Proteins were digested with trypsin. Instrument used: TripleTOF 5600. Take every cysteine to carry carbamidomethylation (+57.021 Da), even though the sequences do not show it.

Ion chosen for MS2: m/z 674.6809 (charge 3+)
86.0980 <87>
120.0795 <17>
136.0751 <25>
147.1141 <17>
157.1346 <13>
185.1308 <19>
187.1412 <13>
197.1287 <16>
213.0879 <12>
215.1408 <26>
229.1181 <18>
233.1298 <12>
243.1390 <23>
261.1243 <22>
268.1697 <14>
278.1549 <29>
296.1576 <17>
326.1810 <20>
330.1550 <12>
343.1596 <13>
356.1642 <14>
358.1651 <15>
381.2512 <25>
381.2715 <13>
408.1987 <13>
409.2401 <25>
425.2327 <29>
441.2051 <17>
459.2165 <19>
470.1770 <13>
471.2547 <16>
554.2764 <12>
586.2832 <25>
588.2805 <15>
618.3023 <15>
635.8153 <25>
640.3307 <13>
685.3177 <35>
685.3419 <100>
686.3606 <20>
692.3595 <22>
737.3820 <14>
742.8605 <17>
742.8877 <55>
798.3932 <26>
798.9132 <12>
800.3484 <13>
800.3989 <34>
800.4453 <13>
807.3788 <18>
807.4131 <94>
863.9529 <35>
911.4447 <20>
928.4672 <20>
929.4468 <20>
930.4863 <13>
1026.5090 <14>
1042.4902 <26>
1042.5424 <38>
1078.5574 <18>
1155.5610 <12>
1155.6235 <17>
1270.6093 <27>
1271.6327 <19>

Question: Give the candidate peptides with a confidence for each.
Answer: [Gln->pyro-Glu]-QLALETIDINKDPYFMK
Posterior probability: 99%

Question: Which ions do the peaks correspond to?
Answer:
Imm-L/I: 86.10
Imm-F: 120.08
Imm-Y: 136.08
y1: 147.11
int LA-28: 157.13
int LA: 185.13
a2: 197.13
int DP: 213.09
int TI: 215.14
int ID: 229.12
y2-17: 261.12
a3: 268.17
y2: 278.15
b3: 296.16
a4: 381.25
y3-17: 408.20
b4: 409.24
y3: 425.23
y4: 588.28
y10^2: 635.82
y5: 685.34
y11^2: 692.36
y12^2: 742.89
y13-18^2: 798.39
y13^2: 807.41
y14^2: 863.95
y7-17: 911.44
y7: 928.47
b16-18^2: 929.45
y8: 1042.49
y10: 1270.61